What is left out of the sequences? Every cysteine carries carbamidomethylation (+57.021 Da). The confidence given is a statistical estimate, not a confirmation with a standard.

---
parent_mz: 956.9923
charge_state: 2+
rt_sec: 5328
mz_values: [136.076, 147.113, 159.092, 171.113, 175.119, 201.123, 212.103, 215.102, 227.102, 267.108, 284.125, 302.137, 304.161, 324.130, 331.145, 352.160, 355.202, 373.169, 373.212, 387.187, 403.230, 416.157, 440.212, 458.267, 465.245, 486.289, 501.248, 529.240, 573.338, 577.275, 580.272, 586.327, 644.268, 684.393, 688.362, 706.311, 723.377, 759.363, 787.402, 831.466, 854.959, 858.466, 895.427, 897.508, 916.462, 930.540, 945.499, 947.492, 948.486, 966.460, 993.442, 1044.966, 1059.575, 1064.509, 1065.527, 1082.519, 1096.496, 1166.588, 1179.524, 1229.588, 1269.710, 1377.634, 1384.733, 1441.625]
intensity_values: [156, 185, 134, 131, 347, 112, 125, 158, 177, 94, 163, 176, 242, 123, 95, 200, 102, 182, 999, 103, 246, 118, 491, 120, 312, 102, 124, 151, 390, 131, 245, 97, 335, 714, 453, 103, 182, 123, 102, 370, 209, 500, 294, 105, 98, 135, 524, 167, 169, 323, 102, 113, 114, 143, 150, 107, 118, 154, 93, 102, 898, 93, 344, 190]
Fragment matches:
y1	147.113
y3	373.212
y4	486.289
y6	684.393
y7	831.466
y8	930.540
y9	1059.575
y11	1269.710
y12	1384.733
y16(2+)	854.959
b5	416.157
b6	529.240
b7	644.268
b11	1082.519
b12	1229.588
y3-H2O	355.202
b5-CH4SO	352.160
b6-CH4SO	465.245
b7-CH4SO	580.272
b11-H2O	1064.509
a6	501.248
precursor-NH3(2+)	948.486
int. GPG	212.103
int. PGGLD	440.212
int. PLEVF	586.327
Proposed sequence: M(+15.99)GPGGLDPLEVFPTLPEK, probability 0.99
Theoretical neutral mass: 1911.9652 Da; Bond coverage: 11 of 17; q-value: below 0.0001; Organism: Ectocarpus siliculosus; Stretches of unproven order: M1-G2, P3-G5, P8-L9, P13-T14, P16-E17

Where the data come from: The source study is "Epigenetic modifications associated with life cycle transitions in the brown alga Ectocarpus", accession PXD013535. The analysed material came from Ectocarpus siliculosus. Sample details: strain: Ec32; material: histones from isolated nuclei; extract: acid-extracted histones, SDS-PAGE gel band, protease digest. The peptides result from digestion with trypsin. Mass spectrometer Q Exactive HF-X, fragmentation HCD.